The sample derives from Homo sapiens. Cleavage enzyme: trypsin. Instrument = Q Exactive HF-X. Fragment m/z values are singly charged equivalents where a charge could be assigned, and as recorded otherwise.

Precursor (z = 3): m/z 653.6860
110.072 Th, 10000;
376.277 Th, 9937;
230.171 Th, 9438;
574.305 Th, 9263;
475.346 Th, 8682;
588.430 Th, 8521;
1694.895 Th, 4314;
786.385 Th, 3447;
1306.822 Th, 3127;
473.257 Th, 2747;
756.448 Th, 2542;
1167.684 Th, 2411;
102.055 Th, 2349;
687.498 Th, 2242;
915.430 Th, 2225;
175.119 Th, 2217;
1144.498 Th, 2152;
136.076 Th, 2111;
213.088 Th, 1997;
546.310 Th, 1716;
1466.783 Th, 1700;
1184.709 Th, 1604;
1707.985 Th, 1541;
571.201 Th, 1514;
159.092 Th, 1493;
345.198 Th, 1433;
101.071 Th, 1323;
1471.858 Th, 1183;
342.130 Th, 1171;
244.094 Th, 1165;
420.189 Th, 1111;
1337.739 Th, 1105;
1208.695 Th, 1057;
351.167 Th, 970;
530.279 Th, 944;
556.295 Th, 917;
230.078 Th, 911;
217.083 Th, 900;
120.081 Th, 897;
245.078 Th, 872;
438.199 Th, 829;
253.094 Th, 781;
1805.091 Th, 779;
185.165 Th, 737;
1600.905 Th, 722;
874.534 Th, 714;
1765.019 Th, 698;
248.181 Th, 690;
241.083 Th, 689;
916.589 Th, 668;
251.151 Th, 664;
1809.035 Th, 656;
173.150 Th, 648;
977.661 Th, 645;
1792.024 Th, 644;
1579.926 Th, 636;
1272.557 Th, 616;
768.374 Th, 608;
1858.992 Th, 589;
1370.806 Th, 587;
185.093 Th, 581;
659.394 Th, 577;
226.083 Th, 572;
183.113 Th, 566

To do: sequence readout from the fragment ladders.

The precursor is at m/z 653.6860, its charge is 3+, and its neutral mass is 1958.036 Da.

y ladder as read from the C-terminus, with water plus a proton (19.018) as the base:
y1 376.277: +357.259 = K(+229.16)
y2 475.346: +99.069 = V
y3 588.430: +113.084 = L/I
y4 687.498: +99.068 = V
The whole peptide (MH+) lies 1271.55 above the last y ion, matching a gap (residues unknown)

b ions, from the N-terminus, starting at a proton (1.007):
b1 345.198: +344.191 = D with the terminal +229.16
b2 473.257: +128.059 = Q
b3 574.305: +101.048 = T
b5 786.385: +212.080 = a mass that would fit D + P
b6 915.430: +129.045 = E
b8 1144.498: +229.068 = a mass that would fit D + N
b9 1272.557: +128.059 = Q

These singly charged ions give only part of the sequence: [+229.1629]-DQT<gap 212.080>E<gap 229.068>QVLVK[+229.1629]. Any L could be I.

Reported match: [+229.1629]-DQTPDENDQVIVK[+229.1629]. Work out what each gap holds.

212.080 = PD (calculated 212.080)
229.068 = ND (calculated 229.070)
Calculated mass 1958.036 Da; observed 1958.036 Da.

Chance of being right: 0.99
Peak annotations: 101.07: Imm-Q | 102.06: Imm-E | 185.09: int. PD-CO | 213.09: int. PD | 217.08: int. DE-CO | 226.08: int. EN-H2O | 230.08: int. ND | 230.17: whole tag | 244.09: int. EN | 245.08: int. DE | 342.13: int. PDE | 345.20: b1 | 376.28: y1 | 473.26: b2 | 475.35: y2 | 546.31: a3 | 556.30: b3-H2O | 571.20: int. PDEND | 574.31: b3 | 588.43: y3 | 687.50: y4 | 768.37: b5-H2O | 786.39: b5 | 915.43: b6 | 1144.50: b8 | 1272.56: b9